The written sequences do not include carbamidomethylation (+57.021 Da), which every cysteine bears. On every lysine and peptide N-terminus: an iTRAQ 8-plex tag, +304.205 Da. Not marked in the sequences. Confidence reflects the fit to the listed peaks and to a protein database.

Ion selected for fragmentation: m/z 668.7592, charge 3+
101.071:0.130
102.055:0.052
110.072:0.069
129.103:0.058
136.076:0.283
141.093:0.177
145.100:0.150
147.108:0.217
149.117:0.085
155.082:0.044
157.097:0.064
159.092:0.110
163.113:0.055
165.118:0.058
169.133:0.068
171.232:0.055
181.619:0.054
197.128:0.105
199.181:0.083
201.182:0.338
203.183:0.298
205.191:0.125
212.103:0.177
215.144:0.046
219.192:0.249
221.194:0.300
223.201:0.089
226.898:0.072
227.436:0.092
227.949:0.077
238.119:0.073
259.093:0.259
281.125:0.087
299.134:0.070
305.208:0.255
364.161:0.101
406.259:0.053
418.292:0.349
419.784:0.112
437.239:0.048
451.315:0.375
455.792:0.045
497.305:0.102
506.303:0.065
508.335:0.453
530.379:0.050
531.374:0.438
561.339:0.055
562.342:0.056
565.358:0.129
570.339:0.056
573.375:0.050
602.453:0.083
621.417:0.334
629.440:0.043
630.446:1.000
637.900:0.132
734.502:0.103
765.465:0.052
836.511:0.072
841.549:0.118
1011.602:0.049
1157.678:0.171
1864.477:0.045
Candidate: LIVPNSTAGLIIGK (tentative, 50%); IIVPNSTAGLIIGK (tentative, 50%)
Fragment assignments for the leading candidate:
b3	630.446
y2	508.335
b2	531.374
y1	451.315
b1	418.292
y3	621.417
intact tag	305.208
b9	1157.678
b5	841.549
y4	734.502
a3	602.453
int. PNS	299.134
b7-H2O	1011.602

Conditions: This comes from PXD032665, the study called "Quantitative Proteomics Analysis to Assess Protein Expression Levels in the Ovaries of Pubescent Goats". In terms of species, the sample is from Capra hircus. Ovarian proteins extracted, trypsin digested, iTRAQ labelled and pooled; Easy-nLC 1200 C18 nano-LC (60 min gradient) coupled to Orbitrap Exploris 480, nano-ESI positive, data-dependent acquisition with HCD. Experimental condition: strain: Anhui white goat; material: ovary; itraq mix: prepubertal and pubertal ovaries. The digest was prepared with trypsin.